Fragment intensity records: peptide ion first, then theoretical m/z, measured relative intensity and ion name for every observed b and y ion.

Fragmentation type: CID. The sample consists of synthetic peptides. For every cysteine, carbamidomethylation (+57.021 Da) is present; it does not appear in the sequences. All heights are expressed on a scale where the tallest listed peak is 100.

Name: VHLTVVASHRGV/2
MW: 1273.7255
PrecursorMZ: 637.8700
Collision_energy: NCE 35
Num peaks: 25
237.135 60 b2+
331.209 11 y3+
350.219 50 b3+
363.206 5 y7++
404.240 3 b8++
412.741 3 y8++
451.266 13 b4+
463.264 4 y9++
468.268 22 y4+
519.806 23 y10++
550.335 77 b5+
550.820 77 b10++
555.300 47 y5+
579.331 35 b11++
588.336 87 y11++
626.337 61 y6+
649.403 19 b6+
720.440 24 b7+
725.405 86 y7+
807.472 11 b8+
824.474 36 y8+
925.521 85 y9+
944.531 4 b9+
1038.605 100 y10+
1157.654 1 b11+

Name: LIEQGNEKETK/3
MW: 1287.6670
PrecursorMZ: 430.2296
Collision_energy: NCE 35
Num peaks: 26
147.113 1 y1+
189.105 1 y3++
227.175 9 b2+
248.160 1 y2+
253.153 1 y4++
317.674 1 y5++
356.218 1 b3+
374.695 1 y6++
377.203 1 y3+
403.206 2 y7++
456.743 1 b8++
467.235 5 y8++
484.277 1 b4+
505.298 1 y4+
521.264 1 b9++
531.757 100 y9++
541.298 1 b5+
571.788 1 b10++
588.299 14 y10++
634.341 1 y5+
655.341 1 b6+
784.384 1 b7+
805.405 1 y7+
912.479 1 b8+
933.464 1 y8+
1041.521 1 b9+

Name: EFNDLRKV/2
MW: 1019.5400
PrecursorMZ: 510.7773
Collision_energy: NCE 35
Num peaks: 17
246.181 7 y2+
258.187 2 y4++
277.118 5 b2+
315.700 2 y5++
388.190 1 b6++
391.161 2 b3+
402.282 19 y3+
446.256 51 y7++
452.238 100 b7++
506.188 1 b4+
515.366 51 y4+
619.272 1 b5+
630.393 25 y5+
744.436 42 y6+
775.373 7 b6+
891.505 1 y7+
903.468 6 b7+

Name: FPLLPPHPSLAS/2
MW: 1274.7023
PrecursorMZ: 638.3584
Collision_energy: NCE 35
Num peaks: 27
245.128 3 b2+
290.171 1 y3+
358.213 10 b3+
377.203 1 y4+
403.214 3 y8++
450.261 1 b8++
459.756 1 y9++
471.297 32 b4+
474.256 9 y5+
493.777 1 b9++
516.298 1 y10++
550.319 4 b10++
564.824 12 y11++
568.349 1 b5+
585.837 10 b11++
611.315 3 y6+
665.402 1 b6+
708.367 1 y7+
802.461 10 b7+
805.420 100 y8+
899.514 1 b8+
918.504 12 y9+
986.546 1 b9+
1031.588 9 y10+
1099.630 1 b10+
1128.641 1 y11+
1170.667 1 b11+

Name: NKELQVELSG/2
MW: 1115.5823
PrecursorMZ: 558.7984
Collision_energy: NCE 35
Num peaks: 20
163.071 7 y2+
243.145 11 b2+
276.155 13 y3+
372.188 4 b3+
405.198 44 y4+
421.224 7 b7++
477.766 45 b8++
485.272 31 b4+
501.777 1 y9++
504.266 44 y5+
521.282 100 b9++
613.330 35 b5+
632.325 27 y6+
712.399 89 b6+
745.409 4 y7+
841.441 39 b7+
874.452 10 y8+
954.525 49 b8+
1002.547 1 y9+
1041.557 1 b9+

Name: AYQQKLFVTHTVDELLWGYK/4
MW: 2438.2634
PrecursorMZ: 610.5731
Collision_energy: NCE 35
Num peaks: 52
184.102 1 y3++
235.108 5 b2+
277.142 7 y4++
310.164 2 b5++
310.176 2 y2+
333.684 10 y5++
363.166 2 b3+
367.198 21 y3+
390.226 3 y6++
406.221 1 b10+++
439.903 8 b11+++
440.240 8 b7++
454.235 1 y11+++
454.747 1 y7++
472.926 1 b12+++
487.917 1 y12+++
489.774 3 b8++
491.225 2 b4+
511.268 3 b13+++
512.261 3 y8++
540.298 2 b9++
553.277 73 y4+
554.282 40 b14+++
569.963 3 y14+++
619.320 2 b5+
650.356 3 y16+++
659.351 2 b11++
666.361 44 y5+
693.042 8 y17+++
708.885 5 b12++
731.372 7 y12++
732.404 6 b6+
735.728 42 y18+++
766.399 8 b13++
779.445 4 y6+
780.906 11 y13++
830.920 85 b14++
854.441 23 y14++
879.472 5 b7+
887.462 100 b15++
908.488 2 y7+
910.983 1 y15++
944.004 38 b16++
975.030 1 y16++
978.541 1 b8+
1023.515 2 y8+
1037.044 1 b17++
1065.555 2 b18++
1079.588 1 b9+
1122.583 1 y9+
1223.631 1 y10+
1461.737 1 y12+

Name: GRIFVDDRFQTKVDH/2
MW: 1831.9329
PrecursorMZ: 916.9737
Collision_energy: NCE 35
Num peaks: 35
271.104 1 y2+
327.214 1 b3+
370.172 1 y3+
474.282 1 b4+
480.257 1 b8++
498.267 1 y4+
573.289 1 y9++
573.351 1 b5+
599.315 1 y5+
630.802 1 y10++
668.344 1 b11++
680.336 1 y11++
688.378 16 b6+
727.373 1 y6+
732.391 1 b12++
753.870 1 y12++
781.926 2 b13++
803.405 9 b7+
810.412 1 y13++
839.439 100 b14++
874.442 1 y7+
888.463 1 y14++
959.506 1 b8+
1030.543 5 y8+
1106.574 1 b9+
1145.570 8 y9+
1234.633 1 b10+
1260.597 1 y10+
1335.680 1 b11+
1359.665 1 y11+
1463.775 1 b12+
1506.734 1 y12+
1562.844 1 b13+
1619.818 1 y13+
1677.871 1 b14+

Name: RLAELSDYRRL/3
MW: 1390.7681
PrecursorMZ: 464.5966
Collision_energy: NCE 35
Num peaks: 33
132.102 1 y1+
144.605 1 y2++
171.118 1 b3++
222.656 1 y3++
235.640 1 b4++
270.192 1 b2+
288.203 1 y2+
292.182 1 b5++
304.187 100 y4++
335.698 1 b6++
341.230 1 b3+
361.701 2 y5++
393.211 1 b7++
405.217 8 y6++
444.304 1 y3+
461.759 1 y7++
470.272 6 b4+
474.743 1 b8++
526.280 1 y8++
552.793 1 b9++
561.799 2 y9++
583.356 2 b5+
607.367 1 y4+
618.341 3 y10++
630.844 1 b10++
670.388 1 b6+
722.394 1 y5+
785.415 40 b7+
809.426 1 y6+
922.510 1 y7+
948.479 1 b8+
1104.580 1 b9+
1122.590 1 y9+